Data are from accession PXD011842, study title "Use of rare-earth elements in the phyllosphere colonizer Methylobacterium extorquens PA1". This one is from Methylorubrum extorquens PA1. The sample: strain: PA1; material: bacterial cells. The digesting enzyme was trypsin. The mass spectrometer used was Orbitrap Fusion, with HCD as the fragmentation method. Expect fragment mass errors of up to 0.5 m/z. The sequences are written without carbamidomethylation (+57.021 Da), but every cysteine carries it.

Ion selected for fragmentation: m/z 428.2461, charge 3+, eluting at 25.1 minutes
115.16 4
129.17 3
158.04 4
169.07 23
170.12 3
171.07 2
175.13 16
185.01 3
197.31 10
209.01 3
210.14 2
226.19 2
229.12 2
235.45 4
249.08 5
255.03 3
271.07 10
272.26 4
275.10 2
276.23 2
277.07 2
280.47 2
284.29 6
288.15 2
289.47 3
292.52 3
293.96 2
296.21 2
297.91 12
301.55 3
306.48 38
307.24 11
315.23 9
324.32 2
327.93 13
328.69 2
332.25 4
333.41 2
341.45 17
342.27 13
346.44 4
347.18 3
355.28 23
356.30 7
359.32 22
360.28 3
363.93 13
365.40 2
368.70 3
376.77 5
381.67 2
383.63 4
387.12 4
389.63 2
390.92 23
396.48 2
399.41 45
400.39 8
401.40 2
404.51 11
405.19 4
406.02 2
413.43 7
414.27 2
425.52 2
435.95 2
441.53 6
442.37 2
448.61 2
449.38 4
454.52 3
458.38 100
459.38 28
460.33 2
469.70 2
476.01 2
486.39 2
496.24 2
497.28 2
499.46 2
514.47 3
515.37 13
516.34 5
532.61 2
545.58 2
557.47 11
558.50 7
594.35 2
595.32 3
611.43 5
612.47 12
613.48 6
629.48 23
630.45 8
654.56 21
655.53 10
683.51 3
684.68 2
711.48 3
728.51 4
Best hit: DRDKNPVVALR, almost certain
Formula: C54H95N19O17
Calculated monoisotopic mass: 1281.7153 Da
Precursor error: +0.9 ppm
Cleavages seen: 6 of 10
Protein: DNA-directed RNA polymerase subunit omega (rpoZ, A9VYZ2)
Location: 41-51
Protein's organism: Methylorubrum extorquens
Ions assigned:
175.13 → y1
306.48 → b5-H2O^2
315.23 → b5^2
327.93 → y6^2
359.32 → y3
360.28 → y3 iso1
363.93 → b6^2
404.51 → b7-H2O^2
458.38 → y4
459.38 → y4 iso1
515.37 → b4
516.34 → b4 iso1
557.47 → y5
629.48 → b5
630.45 → b5 iso1
654.56 → y6
655.53 → y6 iso1